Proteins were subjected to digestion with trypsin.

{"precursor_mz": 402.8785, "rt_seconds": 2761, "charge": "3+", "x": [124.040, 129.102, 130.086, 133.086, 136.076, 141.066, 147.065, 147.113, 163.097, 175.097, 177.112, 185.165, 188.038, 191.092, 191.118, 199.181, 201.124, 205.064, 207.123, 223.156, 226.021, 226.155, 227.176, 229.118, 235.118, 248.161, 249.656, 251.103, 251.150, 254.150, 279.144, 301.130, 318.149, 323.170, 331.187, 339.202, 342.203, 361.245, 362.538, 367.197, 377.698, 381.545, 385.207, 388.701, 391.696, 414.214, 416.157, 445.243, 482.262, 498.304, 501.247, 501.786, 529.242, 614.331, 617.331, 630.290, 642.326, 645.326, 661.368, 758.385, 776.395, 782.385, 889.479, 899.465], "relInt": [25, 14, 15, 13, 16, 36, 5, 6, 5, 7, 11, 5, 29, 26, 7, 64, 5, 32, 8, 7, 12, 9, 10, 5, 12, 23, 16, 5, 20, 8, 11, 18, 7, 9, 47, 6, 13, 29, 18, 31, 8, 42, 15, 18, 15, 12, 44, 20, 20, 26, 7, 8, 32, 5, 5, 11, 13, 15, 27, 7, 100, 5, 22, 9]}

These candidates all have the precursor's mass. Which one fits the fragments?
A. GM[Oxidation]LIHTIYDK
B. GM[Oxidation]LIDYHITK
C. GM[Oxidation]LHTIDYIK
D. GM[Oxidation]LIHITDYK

GM[Oxidation]LIDYHITK (B). Matched fragment ions of the b and y series: 8 for A, 14 for B, 6 for C and 8 for D.

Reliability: confident
Fragment ions: y1-H2O = 129.102, y1-NH3 = 130.086, immonium Y = 136.076, b2-CH4SO = 141.066, y1 = 147.113, b2 = 205.064, y2 = 248.161, y4 2+ = 249.656, b3-CH4SO = 254.150, b3 = 318.149, y5 2+ = 331.187, internal LID = 342.203, y3 = 361.245, precursor-CH4SO 3+ = 381.545, y6 2+ = 388.701, internal YHI = 414.214, internal DYH = 416.157, y7 2+ = 445.243, b5-CH4SO = 482.262, y4 = 498.304, y8 2+ = 501.786, internal IDYH = 529.242, b6-CH4SO = 645.326, y5 = 661.368, y6-H2O = 758.385, y6 = 776.395, b7-CH4SO = 782.385, y7 = 889.479